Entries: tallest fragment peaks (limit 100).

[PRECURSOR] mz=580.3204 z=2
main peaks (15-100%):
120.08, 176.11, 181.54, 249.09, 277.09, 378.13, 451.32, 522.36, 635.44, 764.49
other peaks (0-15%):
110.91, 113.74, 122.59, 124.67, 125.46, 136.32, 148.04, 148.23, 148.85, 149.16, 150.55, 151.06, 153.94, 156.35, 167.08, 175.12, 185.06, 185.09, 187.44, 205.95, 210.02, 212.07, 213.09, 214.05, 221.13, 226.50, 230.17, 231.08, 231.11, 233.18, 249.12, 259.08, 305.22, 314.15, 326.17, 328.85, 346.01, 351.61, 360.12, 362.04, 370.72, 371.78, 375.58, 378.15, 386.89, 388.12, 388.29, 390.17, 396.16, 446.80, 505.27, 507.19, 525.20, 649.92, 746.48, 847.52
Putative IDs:
1) FTM(ox)ELAK(tmtpro) (confidence 99%)
Mods: oxidation on M3 and a TMTpro tag on K7 | Molecular formula: C46[13C]7H87N9[15N]2O15S | Mass error: -1.5 ppm | Explained intensity: 65% | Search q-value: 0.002 | Protein: Glutamate dehydrogenase 1, mitochondrial (Glud1, P26443) | Location: 205-211 | Observed mass: 1158.626 Da | Stretches of unproven order: F1-T2
Matched peaks: 451.32 y1; 522.36 y2; 635.44 y3; 764.49 y4; 249.12 b2; 396.16 b3; 525.20 b4; 746.48 y4-H2O; 847.52 y5-CH4SO; 231.11 b2-H2O; 378.15 b3-H2O; 507.19 b4-H2O; 221.13 a2; 231.08 int. TM(ox)-H2O; 249.09 int. TM(ox); 259.08 int. M(ox)E-H2O; 277.09 int. M(ox)E; 360.12 int. TM(ox)E-H2O; 378.13 int. TM(ox)E; 390.17 int. M(ox)EL; 120.08 immonium F; 305.22 cleaved tag

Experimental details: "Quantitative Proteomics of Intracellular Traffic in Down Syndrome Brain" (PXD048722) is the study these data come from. Species of origin: Mus musculus. The study asks whether chronic fluoxetine treatment in young adulthood changes the synaptic proteome of the cerebral cortex in the Ts65Dn Down syndrome mouse model compared with euploid littermates. Male trisomic and euploid mice received fluoxetine or water from 28 to 88 days of age (4 per group), and synaptic fractions were compared by multiplexed quantitative proteomics. Protein cleavage by trypsin. Instrument: Orbitrap Fusion.